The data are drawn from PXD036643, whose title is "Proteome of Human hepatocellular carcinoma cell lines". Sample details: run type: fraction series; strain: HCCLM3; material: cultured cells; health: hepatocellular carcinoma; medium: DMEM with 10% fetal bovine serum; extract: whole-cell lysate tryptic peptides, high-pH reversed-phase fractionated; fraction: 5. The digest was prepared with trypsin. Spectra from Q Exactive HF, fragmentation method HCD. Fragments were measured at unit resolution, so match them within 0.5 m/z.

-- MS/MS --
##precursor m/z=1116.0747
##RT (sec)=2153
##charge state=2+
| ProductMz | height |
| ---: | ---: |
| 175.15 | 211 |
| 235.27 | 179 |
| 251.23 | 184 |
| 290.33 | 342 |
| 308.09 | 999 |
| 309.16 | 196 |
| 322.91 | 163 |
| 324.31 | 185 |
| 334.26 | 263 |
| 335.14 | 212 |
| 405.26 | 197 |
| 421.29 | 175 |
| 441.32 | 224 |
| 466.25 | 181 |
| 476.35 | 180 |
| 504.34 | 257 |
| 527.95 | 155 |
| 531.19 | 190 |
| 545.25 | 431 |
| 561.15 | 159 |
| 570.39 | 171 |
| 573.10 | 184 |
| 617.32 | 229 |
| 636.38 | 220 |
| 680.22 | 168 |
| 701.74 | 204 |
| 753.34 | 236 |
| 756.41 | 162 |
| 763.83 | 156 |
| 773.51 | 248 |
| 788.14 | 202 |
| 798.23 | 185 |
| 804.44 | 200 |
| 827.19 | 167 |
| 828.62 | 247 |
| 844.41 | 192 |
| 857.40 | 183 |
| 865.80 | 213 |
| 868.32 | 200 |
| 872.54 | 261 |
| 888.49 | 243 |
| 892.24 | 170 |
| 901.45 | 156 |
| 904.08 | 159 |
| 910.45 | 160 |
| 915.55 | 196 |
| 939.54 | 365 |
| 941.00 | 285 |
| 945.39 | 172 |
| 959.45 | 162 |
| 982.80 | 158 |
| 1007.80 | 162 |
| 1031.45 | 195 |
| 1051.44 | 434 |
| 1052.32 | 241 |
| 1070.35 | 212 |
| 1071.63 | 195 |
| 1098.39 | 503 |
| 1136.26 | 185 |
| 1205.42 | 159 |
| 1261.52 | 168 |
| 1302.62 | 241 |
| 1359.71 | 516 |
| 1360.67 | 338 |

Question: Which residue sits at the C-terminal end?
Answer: Arginine [R].

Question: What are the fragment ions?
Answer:
y1	175.15
b3-H2O	290.33
b3	308.09
b4	421.29
y3	466.25
y5	636.38
y6-NH3	756.41
y6	773.51
a8	844.41
y7 or b8	872.54
a9	901.45
y11	1302.62
y12	1359.71
y12 M+1	1360.67

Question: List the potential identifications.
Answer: AVHLQGHEGPVYAVHAVYQR
Posterior probability: 99%